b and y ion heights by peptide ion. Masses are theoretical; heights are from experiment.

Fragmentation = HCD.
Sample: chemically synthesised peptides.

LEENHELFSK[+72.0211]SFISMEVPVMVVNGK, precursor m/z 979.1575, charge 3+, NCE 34
    147.113=43 y1
    204.134=25 y2
    243.134=31 b2
    318.177=37 y3
    417.246=51 y4
    647.354=30 y6
    752.321=35 b6
    767.365=19 b12^2
    843.476=100 y8
    865.405=38 b7
    942.544=21 y9
    1012.473=35 b8
    1289.659=35 y12
    1299.622=19 b10

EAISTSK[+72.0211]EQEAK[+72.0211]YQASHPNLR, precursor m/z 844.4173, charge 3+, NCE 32
    175.119=100 y1
    201.087=66 b2
    288.203=9 y2
    314.171=14 b3
    397.717=10 y7^2
    401.203=16 b4
    402.246=4 y3
    499.299=75 y4
    502.251=17 b5
    589.283=2 b6
    636.358=15 y5
    643.336=1 y10^2
    678.855=14 y11^2
    723.390=22 y6
    743.376=13 y12^2
    794.427=38 y7
    807.405=5 y13^2
    871.926=20 y14^2
    922.485=23 y8
    971.984=26 y15^2
    1015.500=41 y16^2
    1046.500=4 b9
    1066.024=17 y17^2
    1085.549=36 y9
    1109.540=19 y18^2
    1166.082=9 y19^2
    1175.543=1 b10
    1179.066=6 b20^2
    1201.601=2 y20^2
    1285.665=11 y10
    1356.702=1 y11
    1446.696=1 b12
    1485.745=4 y12
    1613.803=2 y13

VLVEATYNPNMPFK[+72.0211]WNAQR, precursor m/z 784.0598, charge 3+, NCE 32
    175.119=19 y1
    213.160=57 b2
    303.178=8 y2
    312.228=11 b3
    337.672=1 y5^2
    374.215=10 y3
    437.730=3 y6^2
    441.271=7 b4
    488.258=22 y4
    511.264=2 y7^2
    512.308=5 b5
    559.791=37 y8^2
    613.356=2 b6
    625.311=14 y9^2
    674.337=48 y5
    730.859=7 y11^2
    776.419=4 b7
    787.880=1 y12^2
    869.412=1 y13^2
    874.453=19 y6
    890.462=10 b8
    1021.521=14 y7
    1101.557=16 b10
    1118.574=100 y8
    1232.598=3 b11
    1249.615=12 y9
    1363.658=2 y10
    1460.710=9 y11
    1574.753=1 y12

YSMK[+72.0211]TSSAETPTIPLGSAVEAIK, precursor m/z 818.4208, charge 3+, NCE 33
    147.113=10 y1
    251.103=2 b2
    260.197=3 y2
    331.234=3 y3
    460.277=6 y4
    492.790=24 y10^2
    529.229=2 b9^2
    559.345=4 y5
    579.753=2 b10^2
    582.259=6 b4
    648.382=2 y13^2
    683.307=3 b5
    717.414=6 y7
    770.339=2 b6
    774.436=28 y8
    887.520=11 y9
    928.408=4 b8
    984.572=100 y10
    1057.451=7 b9
    1097.656=4 y11
    1158.498=8 b10
    1198.704=2 y12
    1295.757=8 y13

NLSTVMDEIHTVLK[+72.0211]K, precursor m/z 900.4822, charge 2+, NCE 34
    147.113=18 y1
    228.134=95 b2
    315.166=15 b3
    347.229=41 y2
    416.214=5 b4
    460.313=21 y3
    515.282=6 b5
    559.381=12 y4
    643.345=4 y10^2
    646.323=4 b6
    660.429=22 y5
    692.879=5 y11^2
    727.371=5 b13^2
    743.403=4 y12^2
    786.919=7 y13^2
    797.488=32 y6
    890.392=4 b8
    910.572=14 y7
    1039.615=11 y8
    1154.642=30 y9
    1241.583=7 b11
    1285.682=56 y10
    1340.651=8 b12
    1384.750=18 y11
    1453.736=100 b13
    1485.798=16 y12
    1572.830=22 y13

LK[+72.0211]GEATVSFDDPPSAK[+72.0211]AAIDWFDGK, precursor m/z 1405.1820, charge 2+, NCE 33
    147.113=7 y1
    204.134=23 y2
    314.207=31 b2
    319.161=18 y3
    371.229=17 b3
    466.230=26 y4
    500.271=13 b4
    571.309=8 b5
    652.309=32 y5
    767.336=44 y6
    880.420=16 y7
    951.457=17 y8
    1022.494=23 y9
    1222.610=12 y10
    1477.732=14 y13
    1574.785=100 y14
    1689.812=9 y15

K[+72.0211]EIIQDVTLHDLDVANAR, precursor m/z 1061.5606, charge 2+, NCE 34
    175.119=29 y1
    330.166=100 b2
    360.199=7 y3
    431.236=7 y4
    443.250=82 b3
    505.754=5 y9^2
    530.305=57 y5
    556.334=6 b4
    645.331=14 y6
    758.416=44 y7
    873.442=28 y8
    1010.501=44 y9
    1123.585=16 y10
    1224.633=38 y11
    1323.702=18 y12
    1364.706=6 b11
    1438.729=20 y13
    1566.787=18 y14
    1679.871=8 y15

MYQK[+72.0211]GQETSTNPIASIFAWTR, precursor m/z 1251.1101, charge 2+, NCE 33
    175.119=25 y1
    276.167=27 y2
    295.111=8 b2
    423.170=25 b3
    462.246=24 y3
    533.283=28 y4
    623.286=15 b4
    680.352=44 y5
    793.436=16 y6
    808.366=5 b6
    880.468=38 y7
    937.408=5 b7
    951.505=45 y8
    1064.589=5 y9
    1161.641=100 y10
    1275.684=32 y11
    1376.732=23 y12
    1463.764=32 y13
    1564.812=33 y14
    1693.854=21 y15
    1821.913=6 y16
    1878.934=27 y17

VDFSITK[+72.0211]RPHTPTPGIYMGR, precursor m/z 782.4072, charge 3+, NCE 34
    175.119=15 y1
    215.103=35 b2
    232.140=4 y2
    362.171=11 b3
    363.181=3 y3
    397.205=21 y7^2
    447.729=2 y8^2
    449.203=9 b4
    526.244=7 y4
    546.779=2 y10^2
    627.336=10 b10^2
    639.328=6 y5
    677.859=6 b11^2
    696.350=10 y6
    741.885=10 y13^2
    793.403=67 y7
    841.943=17 y14^2
    853.947=2 b15^2
    892.467=80 y15^2
    894.450=9 y8
    949.009=41 y16^2
    991.503=83 y9
    992.525=100 y17^2
    1019.552=8 b8
    1057.541=11 b18^2
    1066.059=34 y18^2
    1092.551=12 y10
    1123.573=39 y19^2
    1253.664=5 b10
    1326.662=17 y12
    1354.711=6 b11

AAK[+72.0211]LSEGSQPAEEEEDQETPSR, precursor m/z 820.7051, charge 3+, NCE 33
    143.081=3 b2
    175.119=20 y1
    262.151=7 y2
    272.160=3 b5^2
    336.682=3 b6^2
    343.198=100 b3
    359.204=92 y3
    456.282=20 b4
    460.251=50 y4
    543.314=8 b5
    589.294=22 y5
    672.356=5 b6
    717.353=32 y6
    729.378=8 b7
    758.824=20 y13^2
    816.410=9 b8
    832.380=32 y7
    944.468=8 b9
    961.422=33 y8
    1090.465=36 y9
    1219.507=31 y10
    1348.550=30 y11
    1419.587=13 y12
    1516.640=31 y13

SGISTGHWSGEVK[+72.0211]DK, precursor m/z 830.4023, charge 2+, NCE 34
    145.061=8 b2
    147.113=48 y1
    258.145=24 b3
    262.140=79 y2
    345.177=18 b4
    462.256=91 y3
    561.324=34 y4
    579.283=25 y9^2
    640.305=59 b7
    658.318=14 y11^2
    701.833=30 y12^2
    747.388=43 y6
    758.376=10 y13^2
    826.384=31 b8
    834.420=98 y7
    913.416=13 b9
    1020.500=100 y8
    1099.480=57 b11
    1157.559=30 y9
    1198.549=50 b12
    1214.580=38 y10
    1315.628=16 y11
    1398.665=12 b13
    1402.660=28 y12
    1513.692=15 b14